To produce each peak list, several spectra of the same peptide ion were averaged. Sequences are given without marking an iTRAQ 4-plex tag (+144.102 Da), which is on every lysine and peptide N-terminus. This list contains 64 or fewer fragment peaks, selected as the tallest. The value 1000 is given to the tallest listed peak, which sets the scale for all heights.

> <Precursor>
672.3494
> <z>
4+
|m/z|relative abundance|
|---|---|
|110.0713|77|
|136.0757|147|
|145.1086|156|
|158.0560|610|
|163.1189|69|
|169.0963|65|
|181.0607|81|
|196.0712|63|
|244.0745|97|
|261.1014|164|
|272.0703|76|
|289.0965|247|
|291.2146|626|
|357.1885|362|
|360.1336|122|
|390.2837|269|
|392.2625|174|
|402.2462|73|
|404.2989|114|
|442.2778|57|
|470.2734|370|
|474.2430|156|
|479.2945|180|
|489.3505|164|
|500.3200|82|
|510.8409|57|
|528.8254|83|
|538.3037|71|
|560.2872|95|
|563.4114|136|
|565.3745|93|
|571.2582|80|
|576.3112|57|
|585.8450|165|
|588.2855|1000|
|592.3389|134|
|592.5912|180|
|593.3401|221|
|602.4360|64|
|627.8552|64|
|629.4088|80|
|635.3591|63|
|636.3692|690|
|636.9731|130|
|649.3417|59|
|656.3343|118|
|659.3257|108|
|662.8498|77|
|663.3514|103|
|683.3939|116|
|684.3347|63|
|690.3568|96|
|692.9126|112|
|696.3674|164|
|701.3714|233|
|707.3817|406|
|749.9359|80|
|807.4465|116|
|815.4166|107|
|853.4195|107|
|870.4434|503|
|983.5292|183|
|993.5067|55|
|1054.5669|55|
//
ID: NTNNINEEDNITNLENHKK
Assignment confidence: 0.99
Modified residues: only the fixed ones | Backbone bonds with an ion: 12 of 18
Fragment ions: 110.0713 [imm(H)], 145.1086 [whole tag], 291.2146 [y1], 474.2430 [b3], 528.8254 [y6²⁺], 560.2872 [a4], 563.4114 [y2], 571.2582 [b4-NH3], 585.8450 [y7²⁺], 588.2855 [b4], 627.8552 [y8-NH3²⁺], 636.3692 [y8²⁺], 692.9126 [y9²⁺], 701.3714 [b5], 749.9359 [y10²⁺], 807.4465 [y11²⁺], 815.4166 [b6], 993.5067 [y14²⁺]

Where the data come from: Sample source (organism): Plasmodium falciparum. The method of fragmentation was HCD.